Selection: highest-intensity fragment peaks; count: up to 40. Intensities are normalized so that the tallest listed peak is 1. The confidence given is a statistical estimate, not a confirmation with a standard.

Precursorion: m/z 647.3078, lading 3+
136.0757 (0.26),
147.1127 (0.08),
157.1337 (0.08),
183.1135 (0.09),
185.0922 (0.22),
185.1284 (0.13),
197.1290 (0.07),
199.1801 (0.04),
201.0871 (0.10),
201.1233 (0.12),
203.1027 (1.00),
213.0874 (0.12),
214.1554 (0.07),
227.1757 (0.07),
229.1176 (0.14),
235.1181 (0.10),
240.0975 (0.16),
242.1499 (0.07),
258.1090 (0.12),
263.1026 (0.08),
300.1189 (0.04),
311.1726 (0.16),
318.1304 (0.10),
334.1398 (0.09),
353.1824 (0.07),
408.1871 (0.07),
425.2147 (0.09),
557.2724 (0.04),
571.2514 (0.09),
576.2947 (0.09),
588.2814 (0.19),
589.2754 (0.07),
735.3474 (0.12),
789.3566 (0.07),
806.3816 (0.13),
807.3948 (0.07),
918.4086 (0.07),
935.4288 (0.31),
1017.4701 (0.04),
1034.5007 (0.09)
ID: NPVNYFAEVEQIAFDPS
Est. probability: 50%
Close rivals: NPVNYFAEVEQLAFDPS - 50%
Labelled peaks (first sequence): 203.10 y2, 935.43 b8, 136.08 immonium Y, 185.09 y2-H2O, 588.28 b5, 240.10 EQ-H2O internal, 311.17 b3, 229.12 EV internal, 806.38 b7, 185.13 IA internal, 201.12 EV-CO internal, 213.09 DP internal, 258.11 EQ internal, 735.35 b6, 318.13 y3, 201.09 AE internal, 571.25 b5-NH3, 1034.50 b9, 425.21 b4, 334.14 AFD internal, 157.13 IA-CO internal, 263.10 FD internal, 197.13 PV internal, 214.16 QI-CO internal, 918.41 b8-NH3, 789.36 b7-NH3, 242.15 QI internal, 408.19 b4-NH3, 300.12 y3-H2O, 1017.47 b9-NH3

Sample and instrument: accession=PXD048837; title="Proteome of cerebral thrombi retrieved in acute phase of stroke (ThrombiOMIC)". Sample species: Homo sapiens. The sample: material: cerebral thrombus; clinical group: acute ischemic stroke with large vessel occlusion; treatment: mechanical thrombectomy; extract: gel portion 130-40 kDa, in-gel tryptic digest. Protease for the digest: trypsin. Tandem mass spectra were obtained on Q Exactive by means of HCD fragmentation.